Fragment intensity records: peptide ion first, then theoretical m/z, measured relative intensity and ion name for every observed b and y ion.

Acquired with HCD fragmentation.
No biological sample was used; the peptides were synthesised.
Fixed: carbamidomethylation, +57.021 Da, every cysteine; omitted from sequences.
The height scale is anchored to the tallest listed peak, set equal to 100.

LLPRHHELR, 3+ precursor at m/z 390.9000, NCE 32
175.1190 [48] y1
227.1754 [3] b2
277.6559 [11] y4^2
288.2030 [19] y2
346.1854 [6] y5^2
417.2456 [11] y3
424.2359 [4] y6^2
472.7623 [100] y7^2
529.3043 [16] y8^2
554.3045 [9] y4
617.3882 [2] b5
691.3634 [17] y5

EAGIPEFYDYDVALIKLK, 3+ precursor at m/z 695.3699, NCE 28
147.1128 [3] y1
201.0870 [4] b2
258.1085 [18] b3
260.1969 [4] y2
343.2522 [1] y6^2
371.1925 [6] b4
388.2918 [7] y3
392.7864 [1] y7^2
468.2453 [1] b5
501.3759 [4] y4
531.8315 [1] y9^2
589.3450 [1] y10^2
614.4600 [4] y5
670.8766 [2] y11^2
685.4971 [6] y6
744.4109 [8] y12^2
784.5655 [5] y7
808.9321 [4] y13^2
857.4586 [100] y14^2
899.5924 [4] y8
912.9564 [1] b16^2
914.0005 [1] y15^2
942.5113 [2] y16^2
1062.6558 [5] y9
1177.6827 [6] y10
1340.7460 [4] y11
1487.8145 [4] y12

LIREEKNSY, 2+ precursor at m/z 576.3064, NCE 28
182.0812 [9] y1
227.1754 [4] b2
269.1132 [35] y2
383.1561 [12] y3
383.2765 [7] b3
385.2320 [14] b6^2
442.2534 [47] b7^2
485.7694 [100] b8^2
511.2511 [8] y4
512.3191 [7] b4
519.7643 [5] y8^2
640.2937 [4] y5
641.3617 [21] b5
769.4567 [60] b6
883.4996 [26] b7
925.4374 [10] y7
970.5316 [3] b8

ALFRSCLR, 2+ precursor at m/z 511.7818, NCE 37
175.1190 [100] y1
185.1284 [44] b2
288.2030 [13] y2
346.1870 [6] y5^2
419.7213 [15] y6^2
448.2337 [13] y3
476.2633 [7] y7^2
488.2980 [12] b4
535.2657 [61] y4
575.3300 [5] b5
735.3607 [31] b6
848.4447 [17] b7

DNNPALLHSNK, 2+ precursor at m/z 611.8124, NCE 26
147.1128 [3] y1
230.0771 [49] b2
261.1557 [5] y2
344.1201 [21] b3
348.1878 [16] y3
391.7296 [1] y7^2
440.2560 [23] y8^2
441.1729 [3] b4
485.2467 [22] y4
497.2774 [35] y9^2
512.2100 [6] b5
554.2989 [16] y10^2
598.3307 [22] y5
625.2940 [7] b6
711.4148 [14] y6
738.3781 [4] b7
782.4519 [10] y7
875.4370 [8] b8
879.5047 [100] y8
962.4690 [2] b9
993.5476 [10] y9
1076.5120 [3] b10

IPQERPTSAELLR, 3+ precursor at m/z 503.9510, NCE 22
175.1190 [1] y1
211.1441 [7] b2
312.6768 [1] b5^2
339.2027 [1] b3
401.2871 [2] y3
443.7533 [2] y8^2
455.2431 [1] b8^2
521.8038 [3] y9^2
555.2829 [2] b10^2
586.3251 [9] y10^2
601.3668 [1] y5
611.8250 [1] b11^2
650.3544 [52] y11^2
698.8808 [100] y12^2
909.4789 [2] b8
1222.6426 [1] b11

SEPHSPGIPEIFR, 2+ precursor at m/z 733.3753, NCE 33
175.1190 [6] y1
217.0819 [7] b2
314.1347 [2] b3
322.1874 [2] y2
435.2714 [6] y3
451.1936 [12] b4
464.7662 [1] y8^2
508.2822 [1] y9^2
538.2256 [16] b5
564.3140 [1] y4
576.8116 [9] y10^2
625.3380 [30] y11^2
635.2784 [1] b6
661.3668 [20] y5
689.8593 [1] y12^2
692.2998 [1] b7
774.4509 [2] y6
805.3839 [2] b8
831.4723 [6] y7
928.5251 [100] y8
1015.5571 [57] y9
1031.4792 [1] b10
1152.6160 [10] y10
1249.6688 [4] y11
1291.6317 [1] b12

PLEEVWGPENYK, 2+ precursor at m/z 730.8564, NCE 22
147.1128 [13] y1
211.1441 [38] b2
310.1761 [8] y2
340.1867 [27] b3
424.2191 [9] y3
447.2112 [4] y7^2
469.2293 [40] b4
568.2977 [69] b5
650.3144 [24] y5
707.3359 [95] y6
754.3770 [50] b6
811.3985 [14] b7
893.4152 [100] y7
992.4836 [22] y8
1121.5262 [20] y9
1250.5688 [36] y10
1363.6528 [9] y11

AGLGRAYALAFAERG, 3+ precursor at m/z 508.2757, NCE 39
129.0659 [5] b2
216.6137 [1] y4^2
228.1399 [1] b5^2
232.1404 [22] y2
242.1499 [1] b3
290.1479 [11] y5^2
299.1714 [1] b4
345.1901 [2] b7^2
361.1830 [25] y3
380.7086 [1] b8^2
432.2201 [93] y4
455.2725 [10] b5
526.3096 [8] b6
579.2885 [100] y5
612.8278 [1] y11^2
641.3386 [11] y12^2
650.3256 [86] y6
689.3729 [31] b7
697.8806 [11] y13^2
726.3913 [15] y14^2
760.4100 [74] b8
763.4097 [16] y7
834.4468 [6] y8
873.4941 [23] b9
944.5312 [11] b10
997.5101 [1] y9
1068.5472 [3] y10

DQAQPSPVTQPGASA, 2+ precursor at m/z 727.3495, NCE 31
177.0870 [16] y2
244.0928 [62] b2
305.1456 [2] y4
315.1299 [32] b3
402.1983 [100] y5
443.1885 [17] b4
530.2569 [4] y6
627.2733 [4] b6
631.3046 [3] y7
823.3945 [6] b8
827.4258 [8] y9
924.4421 [5] b9
1011.5106 [18] y11
1052.5007 [15] b10
1206.5750 [2] b12

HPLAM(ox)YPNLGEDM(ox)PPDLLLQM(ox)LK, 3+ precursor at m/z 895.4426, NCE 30
147.1128 [9] y1
235.1190 [16] b2
260.1969 [3] y2
407.2323 [12] y3
470.7209 [5] b8^2
527.2629 [19] b9^2
535.2908 [9] y4
543.8150 [11] y9^2
555.7737 [4] b10^2
566.2755 [10] b5
592.3414 [100] y10^2
620.2950 [3] b11^2
648.3749 [14] y5
729.3389 [32] b6
761.4590 [7] y6
874.5430 [3] y7
940.4346 [24] b8
1053.5186 [15] b9
1086.6228 [28] y9
1110.5400 [4] b10
1183.6755 [54] y10
1239.5826 [4] b11
1354.6096 [4] b12
1501.6450 [9] b13

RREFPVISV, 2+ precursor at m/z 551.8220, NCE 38
118.0863 [12] y1
205.1183 [52] y2
295.1639 [13] b4^2
313.2095 [19] b2
318.2024 [5] y3
343.6903 [60] b5^2
393.2245 [100] b6^2
442.2521 [4] b3
449.7665 [36] b7^2
493.2825 [19] b8^2
514.3235 [4] y5
589.3205 [6] b4
661.3920 [4] y6
686.3733 [9] b5
785.4417 [37] b6
898.5258 [6] b7
946.5356 [1] y8

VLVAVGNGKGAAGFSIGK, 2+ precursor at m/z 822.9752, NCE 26
147.1128 [9] y1
204.1343 [59] y2
213.1598 [50] b2
312.2282 [49] b3
317.2183 [15] y3
383.2653 [57] b4
404.2504 [16] y4
608.3402 [13] y6
631.8462 [26] y14^2
667.3647 [74] y15^2
716.8990 [74] y16^2
1106.5953 [15] y12
1163.6167 [100] y13
1333.7223 [24] y15

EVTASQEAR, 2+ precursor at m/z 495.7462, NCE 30
175.1190 [19] y1
229.1183 [21] b2
246.1561 [8] y2
375.1987 [22] y3
503.2572 [23] y4
590.2892 [100] y5
661.3264 [61] y6
762.3741 [77] y7